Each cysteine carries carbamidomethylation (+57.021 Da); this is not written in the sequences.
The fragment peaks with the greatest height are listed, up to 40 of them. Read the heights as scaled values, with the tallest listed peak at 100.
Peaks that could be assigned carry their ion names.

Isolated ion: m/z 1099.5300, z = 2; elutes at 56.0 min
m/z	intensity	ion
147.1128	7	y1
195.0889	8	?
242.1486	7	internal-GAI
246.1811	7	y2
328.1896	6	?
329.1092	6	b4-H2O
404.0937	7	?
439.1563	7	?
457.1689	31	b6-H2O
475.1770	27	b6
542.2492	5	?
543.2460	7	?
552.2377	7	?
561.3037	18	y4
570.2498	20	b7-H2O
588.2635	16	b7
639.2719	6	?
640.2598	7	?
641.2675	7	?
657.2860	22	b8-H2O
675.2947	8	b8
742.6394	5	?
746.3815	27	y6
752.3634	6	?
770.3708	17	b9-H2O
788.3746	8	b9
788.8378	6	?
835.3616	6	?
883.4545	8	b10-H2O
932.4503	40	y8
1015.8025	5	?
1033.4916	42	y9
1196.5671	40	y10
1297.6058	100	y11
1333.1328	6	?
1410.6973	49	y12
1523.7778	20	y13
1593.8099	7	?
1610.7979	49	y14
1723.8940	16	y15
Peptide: GSSDGAISLLTYTGEGQWEVK
How sure: 99%
Could also be: none close
Modifications: none
Molecular formula: C96H148N24O35
Theoretical neutral mass: 2197.0539 Da
Error: -3.8 ppm
Species: Homo sapiens
Precursor neutral mass: 2197.045 Da
Stretches of unproven order: G1-A6, G14-E15, G16-Q17, W18-E19

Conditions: Source organism: Homo sapiens. The data were collected using HCD fragmentation.